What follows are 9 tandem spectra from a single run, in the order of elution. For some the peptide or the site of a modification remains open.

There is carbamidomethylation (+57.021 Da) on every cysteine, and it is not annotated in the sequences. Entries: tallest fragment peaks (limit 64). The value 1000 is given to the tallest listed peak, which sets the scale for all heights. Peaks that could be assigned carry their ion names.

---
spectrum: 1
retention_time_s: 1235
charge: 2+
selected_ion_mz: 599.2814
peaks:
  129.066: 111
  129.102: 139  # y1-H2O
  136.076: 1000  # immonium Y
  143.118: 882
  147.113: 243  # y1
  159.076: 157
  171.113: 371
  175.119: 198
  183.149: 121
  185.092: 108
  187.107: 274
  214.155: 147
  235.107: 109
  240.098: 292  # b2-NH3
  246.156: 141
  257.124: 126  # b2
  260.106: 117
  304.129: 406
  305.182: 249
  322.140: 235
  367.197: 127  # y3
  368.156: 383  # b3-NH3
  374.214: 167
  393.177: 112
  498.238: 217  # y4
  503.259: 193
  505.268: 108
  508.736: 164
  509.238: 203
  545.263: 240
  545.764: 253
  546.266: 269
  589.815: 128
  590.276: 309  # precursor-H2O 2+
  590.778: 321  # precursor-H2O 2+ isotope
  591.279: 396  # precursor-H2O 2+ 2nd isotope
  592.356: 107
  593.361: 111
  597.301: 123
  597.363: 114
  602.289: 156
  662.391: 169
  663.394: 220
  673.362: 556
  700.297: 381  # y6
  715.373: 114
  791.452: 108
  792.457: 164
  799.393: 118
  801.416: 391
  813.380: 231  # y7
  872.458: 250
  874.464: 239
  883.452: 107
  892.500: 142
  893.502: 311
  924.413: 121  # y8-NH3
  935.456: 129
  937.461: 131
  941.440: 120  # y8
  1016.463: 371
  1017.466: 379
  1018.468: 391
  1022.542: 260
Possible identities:
* QQQLSDMGYK, probability 0.99
Monoisotopic mass: 1196.5496 Da
Error: -1.1 ppm
Share of listed intensity explained: 29%
Bond coverage: 6 of 9
From protein: Isocitrate lyase (aceA, P0A9G6)
Taxon: Escherichia coli
Peptide ends: one end was not made by the enzyme

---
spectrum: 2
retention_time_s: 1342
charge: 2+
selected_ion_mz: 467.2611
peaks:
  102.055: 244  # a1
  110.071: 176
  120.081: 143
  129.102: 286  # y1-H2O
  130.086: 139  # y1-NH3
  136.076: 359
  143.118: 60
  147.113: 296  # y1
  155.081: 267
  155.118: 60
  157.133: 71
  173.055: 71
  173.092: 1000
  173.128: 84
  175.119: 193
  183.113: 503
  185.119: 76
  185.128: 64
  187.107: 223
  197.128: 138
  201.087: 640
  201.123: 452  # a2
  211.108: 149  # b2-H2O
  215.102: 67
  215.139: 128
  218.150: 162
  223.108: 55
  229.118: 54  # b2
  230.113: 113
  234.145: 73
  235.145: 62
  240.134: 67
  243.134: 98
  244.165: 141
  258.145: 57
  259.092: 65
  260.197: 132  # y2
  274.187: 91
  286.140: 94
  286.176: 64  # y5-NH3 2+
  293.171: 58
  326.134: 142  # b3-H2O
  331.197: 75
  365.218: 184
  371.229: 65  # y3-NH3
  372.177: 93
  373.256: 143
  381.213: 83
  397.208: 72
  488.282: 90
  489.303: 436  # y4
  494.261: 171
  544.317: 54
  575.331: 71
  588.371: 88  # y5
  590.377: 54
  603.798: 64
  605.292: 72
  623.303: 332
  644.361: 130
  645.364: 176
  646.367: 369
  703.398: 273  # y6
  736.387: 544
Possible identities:
* EVDVTQLK picked at isotope +2, probability 0.99
Monoisotopic mass: 930.5022 Da
Share of listed intensity explained: 26%
Bond coverage: 5 of 7
From protein: D-alanine--D-alanine ligase B (ddlB, Q8X9Y6)
Taxon: Escherichia coli

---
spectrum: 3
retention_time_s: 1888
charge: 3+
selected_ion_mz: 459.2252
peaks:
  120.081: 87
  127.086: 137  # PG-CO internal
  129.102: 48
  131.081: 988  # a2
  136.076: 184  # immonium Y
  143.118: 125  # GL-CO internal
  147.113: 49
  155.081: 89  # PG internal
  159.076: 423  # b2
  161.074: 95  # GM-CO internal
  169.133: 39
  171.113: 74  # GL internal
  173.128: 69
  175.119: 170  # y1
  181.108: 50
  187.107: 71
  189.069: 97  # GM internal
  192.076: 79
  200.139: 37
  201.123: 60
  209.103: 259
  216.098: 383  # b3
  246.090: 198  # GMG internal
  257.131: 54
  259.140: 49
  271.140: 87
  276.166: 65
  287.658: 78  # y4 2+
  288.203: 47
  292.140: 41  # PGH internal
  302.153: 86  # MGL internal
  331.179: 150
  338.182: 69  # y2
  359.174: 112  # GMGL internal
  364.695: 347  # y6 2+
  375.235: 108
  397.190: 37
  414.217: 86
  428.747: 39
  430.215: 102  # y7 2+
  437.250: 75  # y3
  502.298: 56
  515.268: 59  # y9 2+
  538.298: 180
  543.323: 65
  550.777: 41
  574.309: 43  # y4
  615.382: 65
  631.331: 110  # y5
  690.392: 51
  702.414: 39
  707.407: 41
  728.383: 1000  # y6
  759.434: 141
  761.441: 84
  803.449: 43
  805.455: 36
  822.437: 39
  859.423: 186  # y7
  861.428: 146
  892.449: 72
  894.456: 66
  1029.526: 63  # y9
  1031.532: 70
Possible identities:
* SAGMGLMPGHVYR, probability 0.99
Monoisotopic mass: 1374.6537 Da
Error: +0.1 ppm
Share of listed intensity explained: 66%
Bond coverage: 10 of 12
From protein: 4-aminobutyrate aminotransferase GabT (gabT, P22256)
Taxon: Escherichia coli
Peptide ends: one end was not made by the enzyme

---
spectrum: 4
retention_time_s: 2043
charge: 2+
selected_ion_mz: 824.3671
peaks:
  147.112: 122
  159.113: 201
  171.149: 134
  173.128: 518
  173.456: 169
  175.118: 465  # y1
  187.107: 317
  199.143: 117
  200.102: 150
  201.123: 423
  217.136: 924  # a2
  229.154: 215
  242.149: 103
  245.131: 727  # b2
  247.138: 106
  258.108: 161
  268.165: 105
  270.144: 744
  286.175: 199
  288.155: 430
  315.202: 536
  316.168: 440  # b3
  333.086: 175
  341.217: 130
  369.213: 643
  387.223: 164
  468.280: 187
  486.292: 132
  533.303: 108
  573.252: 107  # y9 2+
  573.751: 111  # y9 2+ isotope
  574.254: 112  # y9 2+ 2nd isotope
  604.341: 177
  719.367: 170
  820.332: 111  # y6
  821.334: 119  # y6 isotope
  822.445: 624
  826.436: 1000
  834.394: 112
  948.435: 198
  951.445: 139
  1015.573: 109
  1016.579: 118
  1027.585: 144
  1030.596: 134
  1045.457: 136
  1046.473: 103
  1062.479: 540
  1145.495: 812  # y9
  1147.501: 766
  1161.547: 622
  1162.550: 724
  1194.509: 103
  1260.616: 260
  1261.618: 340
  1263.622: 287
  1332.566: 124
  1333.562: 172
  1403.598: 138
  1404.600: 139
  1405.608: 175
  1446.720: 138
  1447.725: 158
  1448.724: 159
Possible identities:
* MLAADPEVEEEEER picked at isotope +1, probability 0.65
* other, probability 0.35

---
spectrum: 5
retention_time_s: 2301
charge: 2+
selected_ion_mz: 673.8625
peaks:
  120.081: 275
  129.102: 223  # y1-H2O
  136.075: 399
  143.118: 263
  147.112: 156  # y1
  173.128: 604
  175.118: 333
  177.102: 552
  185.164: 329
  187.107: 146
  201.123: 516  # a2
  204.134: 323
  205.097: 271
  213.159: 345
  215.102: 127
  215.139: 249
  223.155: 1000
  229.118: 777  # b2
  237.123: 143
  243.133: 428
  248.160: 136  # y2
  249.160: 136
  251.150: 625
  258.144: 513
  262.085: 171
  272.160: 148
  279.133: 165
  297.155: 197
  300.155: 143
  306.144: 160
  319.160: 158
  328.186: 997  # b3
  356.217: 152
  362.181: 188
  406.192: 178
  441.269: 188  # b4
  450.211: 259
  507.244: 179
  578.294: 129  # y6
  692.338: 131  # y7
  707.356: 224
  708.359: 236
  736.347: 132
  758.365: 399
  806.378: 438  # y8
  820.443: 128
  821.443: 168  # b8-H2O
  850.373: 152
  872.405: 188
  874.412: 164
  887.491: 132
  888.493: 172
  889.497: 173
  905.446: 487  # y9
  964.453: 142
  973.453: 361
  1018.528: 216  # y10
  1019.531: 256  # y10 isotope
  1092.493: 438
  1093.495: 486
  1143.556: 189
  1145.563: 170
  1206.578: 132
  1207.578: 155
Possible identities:
* IDVLVNNAGAMTK picked at isotope +1, probability 0.99
Monoisotopic mass: 1344.7071 Da
Share of listed intensity explained: 27%
Bond coverage: 8 of 12
From protein: Uncharacterized oxidoreductase YohF (yohF, P33368)
Taxon: Escherichia coli

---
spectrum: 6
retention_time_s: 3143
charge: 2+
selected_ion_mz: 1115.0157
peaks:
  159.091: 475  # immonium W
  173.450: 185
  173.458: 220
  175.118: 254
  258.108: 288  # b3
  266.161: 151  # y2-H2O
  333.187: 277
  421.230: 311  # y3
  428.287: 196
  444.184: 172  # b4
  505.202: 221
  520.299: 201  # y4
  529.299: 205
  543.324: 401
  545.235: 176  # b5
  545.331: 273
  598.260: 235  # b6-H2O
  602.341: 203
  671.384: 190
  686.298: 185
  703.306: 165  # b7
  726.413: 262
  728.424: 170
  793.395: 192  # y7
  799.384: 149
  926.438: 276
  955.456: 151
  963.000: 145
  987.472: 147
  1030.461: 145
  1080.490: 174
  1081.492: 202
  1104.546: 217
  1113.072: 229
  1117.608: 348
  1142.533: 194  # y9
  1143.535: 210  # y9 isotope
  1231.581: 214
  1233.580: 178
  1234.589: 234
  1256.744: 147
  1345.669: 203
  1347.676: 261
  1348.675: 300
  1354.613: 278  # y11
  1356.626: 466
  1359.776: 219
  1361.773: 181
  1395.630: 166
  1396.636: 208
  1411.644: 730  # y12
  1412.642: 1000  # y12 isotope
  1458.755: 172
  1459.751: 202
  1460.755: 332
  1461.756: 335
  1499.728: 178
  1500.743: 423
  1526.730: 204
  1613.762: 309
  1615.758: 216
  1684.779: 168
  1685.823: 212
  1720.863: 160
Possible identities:
* AGEWTASIGPDWYGTDVHHK picked at isotope +2, probability 0.99
Monoisotopic mass: 2226.0130 Da
Share of listed intensity explained: 30%
Bond coverage: 10 of 19
From protein: Glyoxylate/hydroxypyruvate reductase B (tkrA, P58220)
Taxon: Escherichia coli

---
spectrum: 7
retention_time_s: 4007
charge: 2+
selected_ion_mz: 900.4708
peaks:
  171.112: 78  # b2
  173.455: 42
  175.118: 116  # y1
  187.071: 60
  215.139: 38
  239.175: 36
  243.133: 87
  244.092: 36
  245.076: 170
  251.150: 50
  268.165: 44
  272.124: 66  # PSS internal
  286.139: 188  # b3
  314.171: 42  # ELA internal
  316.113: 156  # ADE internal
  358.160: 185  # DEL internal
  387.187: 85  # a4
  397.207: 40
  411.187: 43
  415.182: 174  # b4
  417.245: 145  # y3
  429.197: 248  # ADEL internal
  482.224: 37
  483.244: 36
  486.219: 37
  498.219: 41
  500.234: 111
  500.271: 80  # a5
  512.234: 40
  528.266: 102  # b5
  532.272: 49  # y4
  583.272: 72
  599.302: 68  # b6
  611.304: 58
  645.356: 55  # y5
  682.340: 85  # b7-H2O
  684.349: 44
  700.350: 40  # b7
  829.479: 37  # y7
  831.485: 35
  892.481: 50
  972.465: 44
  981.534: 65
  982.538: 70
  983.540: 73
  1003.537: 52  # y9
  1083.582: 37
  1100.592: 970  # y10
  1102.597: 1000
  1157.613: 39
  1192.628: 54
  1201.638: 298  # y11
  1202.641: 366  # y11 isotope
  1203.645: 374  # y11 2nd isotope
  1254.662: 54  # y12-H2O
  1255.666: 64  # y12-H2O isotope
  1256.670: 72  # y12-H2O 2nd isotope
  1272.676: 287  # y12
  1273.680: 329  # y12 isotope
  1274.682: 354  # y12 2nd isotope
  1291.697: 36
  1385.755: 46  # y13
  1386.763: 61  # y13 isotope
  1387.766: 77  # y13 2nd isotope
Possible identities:
* VADELATPSSAILDIER, probability 0.99
Monoisotopic mass: 1798.9313 Da
Error: -2.3 ppm
Share of listed intensity explained: 67%
Bond coverage: 12 of 16
From protein: Aspartate-semialdehyde dehydrogenase (asd, P0A9R0)
Taxon: Escherichia coli
Peptide ends: one end was not made by the enzyme

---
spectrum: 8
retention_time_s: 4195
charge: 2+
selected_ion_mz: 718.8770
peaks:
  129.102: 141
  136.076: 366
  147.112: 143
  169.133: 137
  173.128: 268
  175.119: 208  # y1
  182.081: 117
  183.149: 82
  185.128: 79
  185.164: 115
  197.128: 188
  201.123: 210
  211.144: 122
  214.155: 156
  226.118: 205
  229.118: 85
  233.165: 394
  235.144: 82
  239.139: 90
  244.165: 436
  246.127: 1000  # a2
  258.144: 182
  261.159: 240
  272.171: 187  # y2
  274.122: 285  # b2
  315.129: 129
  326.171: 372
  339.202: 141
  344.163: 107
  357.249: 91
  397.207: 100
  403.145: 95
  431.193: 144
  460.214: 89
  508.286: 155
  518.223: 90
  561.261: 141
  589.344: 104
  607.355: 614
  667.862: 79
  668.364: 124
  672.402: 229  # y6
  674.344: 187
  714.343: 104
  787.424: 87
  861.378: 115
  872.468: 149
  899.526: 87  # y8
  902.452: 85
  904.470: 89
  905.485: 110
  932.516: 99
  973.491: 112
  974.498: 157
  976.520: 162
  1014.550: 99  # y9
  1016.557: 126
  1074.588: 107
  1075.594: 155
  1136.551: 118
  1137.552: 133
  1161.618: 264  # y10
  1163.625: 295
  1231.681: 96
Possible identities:
* CIFDNISLTVPR picked at isotope +2, probability 0.99
Monoisotopic mass: 1433.7337 Da
Share of listed intensity explained: 21%
Bond coverage: 6 of 11
From protein: Intermembrane phospholipid transport system ATP-binding protein MlaF (mlaF, P63388)
Taxon: Escherichia coli

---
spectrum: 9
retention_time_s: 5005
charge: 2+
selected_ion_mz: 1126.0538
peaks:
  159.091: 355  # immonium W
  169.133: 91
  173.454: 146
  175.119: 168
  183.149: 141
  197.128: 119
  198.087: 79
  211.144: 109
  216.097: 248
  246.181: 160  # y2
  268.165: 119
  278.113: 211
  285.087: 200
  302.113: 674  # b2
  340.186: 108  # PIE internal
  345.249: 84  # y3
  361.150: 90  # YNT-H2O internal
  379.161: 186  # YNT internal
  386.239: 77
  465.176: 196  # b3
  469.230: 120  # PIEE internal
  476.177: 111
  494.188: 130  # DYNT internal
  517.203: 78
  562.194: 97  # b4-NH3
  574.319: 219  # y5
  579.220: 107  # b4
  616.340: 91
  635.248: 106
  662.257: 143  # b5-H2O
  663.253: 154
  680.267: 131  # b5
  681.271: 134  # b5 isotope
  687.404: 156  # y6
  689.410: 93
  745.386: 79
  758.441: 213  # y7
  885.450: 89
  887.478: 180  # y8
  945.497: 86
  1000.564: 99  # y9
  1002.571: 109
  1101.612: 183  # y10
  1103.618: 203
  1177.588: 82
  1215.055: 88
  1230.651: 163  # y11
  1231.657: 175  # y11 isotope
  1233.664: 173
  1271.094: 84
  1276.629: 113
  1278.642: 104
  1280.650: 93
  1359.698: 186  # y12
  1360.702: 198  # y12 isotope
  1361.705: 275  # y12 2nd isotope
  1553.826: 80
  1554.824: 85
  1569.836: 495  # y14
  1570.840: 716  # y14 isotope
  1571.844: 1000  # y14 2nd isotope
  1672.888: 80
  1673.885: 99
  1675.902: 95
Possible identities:
* WDYNTPIEETLEALNDVVK picked at isotope +2, probability 0.99
Monoisotopic mass: 2248.0899 Da
Share of listed intensity explained: 63%
Bond coverage: 14 of 18
From protein: 1-deoxyxylulose-5-phosphate synthase YajO (yajO, P77735)
Taxon: Escherichia coli

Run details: The analysed material came from Escherichia coli. Digestion: trypsin. The mass spectrometer used was Orbitrap Fusion, with HCD as the fragmentation method.